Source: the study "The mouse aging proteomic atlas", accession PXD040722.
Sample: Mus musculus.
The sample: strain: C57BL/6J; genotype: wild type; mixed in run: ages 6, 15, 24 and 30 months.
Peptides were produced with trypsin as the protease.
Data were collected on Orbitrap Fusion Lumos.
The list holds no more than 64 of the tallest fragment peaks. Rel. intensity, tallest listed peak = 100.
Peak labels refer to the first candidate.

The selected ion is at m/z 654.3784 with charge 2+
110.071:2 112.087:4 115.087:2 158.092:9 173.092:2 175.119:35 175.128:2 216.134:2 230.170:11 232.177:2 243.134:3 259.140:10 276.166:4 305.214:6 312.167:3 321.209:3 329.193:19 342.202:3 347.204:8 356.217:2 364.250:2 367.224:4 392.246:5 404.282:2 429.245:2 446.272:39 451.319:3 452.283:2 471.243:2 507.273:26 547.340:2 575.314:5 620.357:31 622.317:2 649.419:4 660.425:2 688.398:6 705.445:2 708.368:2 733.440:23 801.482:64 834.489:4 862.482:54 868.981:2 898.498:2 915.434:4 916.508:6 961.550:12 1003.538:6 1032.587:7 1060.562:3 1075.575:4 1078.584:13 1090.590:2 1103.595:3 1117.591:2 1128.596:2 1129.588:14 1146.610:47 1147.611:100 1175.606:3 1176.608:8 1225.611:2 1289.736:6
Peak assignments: Imm-R-NH3 112.087, y1-NH3 158.092, int. AT 173.092, y1 175.119, int. IE 243.134, y2-NH3 259.140, y2 276.166, cleaved tag 305.214, y3-H2O 329.193, int. DLI 342.202, y3 347.204, int. LIE 356.217, a1 364.250, b1 392.246, y4-NH3 429.245, y4 446.272, int. DLIE 471.243, b2 507.273, y5 575.314, b3 620.357, y6 688.398, a4 705.445, b4 733.440, y7 801.482, a5 834.489, b5 862.482, y8-H2O 898.498, y8 916.508, b6 961.550, b7 1032.587
Peptide matches:
* (tmtpro)-SDLIEVATR: high
Mods: a TMTpro tag on the N-terminus | Molecular formula: C50[13C]7H99N13[15N]2O19 | Theoretical neutral mass: 1306.7417 Da | Error: +0.4 ppm | Matched intensity: 59% | Cleavages seen: 8 of 8 | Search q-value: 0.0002 | Protein's organism: Mus musculus | Measured neutral mass: 1306.742 Da